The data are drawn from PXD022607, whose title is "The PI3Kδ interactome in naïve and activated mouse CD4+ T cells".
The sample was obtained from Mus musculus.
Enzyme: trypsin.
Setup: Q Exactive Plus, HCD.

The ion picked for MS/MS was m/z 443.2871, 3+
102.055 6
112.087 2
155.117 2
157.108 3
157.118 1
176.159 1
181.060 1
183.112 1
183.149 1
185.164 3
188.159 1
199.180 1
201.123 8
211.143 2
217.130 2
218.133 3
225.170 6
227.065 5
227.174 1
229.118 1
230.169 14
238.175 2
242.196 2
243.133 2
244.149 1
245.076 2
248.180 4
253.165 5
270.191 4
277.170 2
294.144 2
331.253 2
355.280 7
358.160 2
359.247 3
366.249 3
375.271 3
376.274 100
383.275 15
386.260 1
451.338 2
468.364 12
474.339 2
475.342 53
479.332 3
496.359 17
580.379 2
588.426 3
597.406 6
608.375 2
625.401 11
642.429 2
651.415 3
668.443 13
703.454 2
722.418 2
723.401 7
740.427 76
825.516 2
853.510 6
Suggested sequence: RLLLEDLVK(tmt) (prob. 0.99)
Chemical formula: C58[13C]4H111N14[15N]O16
Matched intensity: 85%
Bonds covered: 7 of 8
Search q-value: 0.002
Protein: Acetyl-CoA carboxylase 1 (Acaca, Q5SWU9)
Precursor neutral mass: 1326.839 Da
Order not fixed by the main ion series: R1-L2
Marked peaks: {"102.06": "immonium E", "112.09": "immonium R-17", "199.18": "LL-28 internal", "201.12": "DL-28 internal", "227.07": "ED-18 internal", "227.17": "LL internal", "229.12": "DL internal", "230.17": "intact tag", "238.18": "y2(2+)", "242.20": "a2", "243.13": "LE internal", "245.08": "ED internal", "253.17": "b2-17", "270.19": "b2", "355.28": "a3", "358.16": "LED internal", "359.25": "y1-17", "366.25": "b3-17", "376.27": "y1", "383.28": "b3", "468.36": "a4", "475.34": "y2", "479.33": "b4-17", "496.36": "b4", "588.43": "y3", "597.41": "a5", "608.38": "b5-17", "625.40": "b5", "703.45": "y4", "722.42": "b6-18", "723.40": "b6-17", "740.43": "b6", "825.52": "a7", "853.51": "b7"}